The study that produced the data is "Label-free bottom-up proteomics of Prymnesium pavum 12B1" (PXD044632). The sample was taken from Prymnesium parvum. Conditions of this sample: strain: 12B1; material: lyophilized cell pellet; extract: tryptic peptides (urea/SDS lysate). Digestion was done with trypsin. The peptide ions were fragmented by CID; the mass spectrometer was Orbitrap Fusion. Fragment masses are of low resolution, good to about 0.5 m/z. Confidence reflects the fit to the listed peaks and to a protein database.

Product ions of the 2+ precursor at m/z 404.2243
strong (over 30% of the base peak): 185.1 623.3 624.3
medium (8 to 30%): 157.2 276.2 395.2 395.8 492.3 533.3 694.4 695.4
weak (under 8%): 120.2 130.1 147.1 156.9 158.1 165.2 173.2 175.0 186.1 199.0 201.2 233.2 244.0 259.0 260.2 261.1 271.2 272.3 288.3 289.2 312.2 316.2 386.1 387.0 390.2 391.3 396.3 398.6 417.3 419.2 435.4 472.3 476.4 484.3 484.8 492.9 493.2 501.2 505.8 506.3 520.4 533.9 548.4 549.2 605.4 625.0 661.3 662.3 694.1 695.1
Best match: LAMTMLK 99%
Modified residues: none; Molecular formula: C35H66N8O9S2; Explained intensity: 70%; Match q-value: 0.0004; Protein match: Annexin (AB1Y20_001796, A0AB34KEK0); Protein's organism: Prymnesium parvum; Precursor neutral mass: 806.434 Da; Order taken from the database: T4-M5
Ions assigned: y5 = 623.3, b2 = 185.1, y5 13C = 624.3, a2 = 157.2, y6 = 694.4, y4 = 492.3, p-H2O 2+ = 395.2, a3 = 288.3, y5 2+ = 312.2, b6 = 661.3, y1 = 147.1, y5-H2O = 605.4, y2 = 260.2, b5 = 548.4, b6 13C = 662.3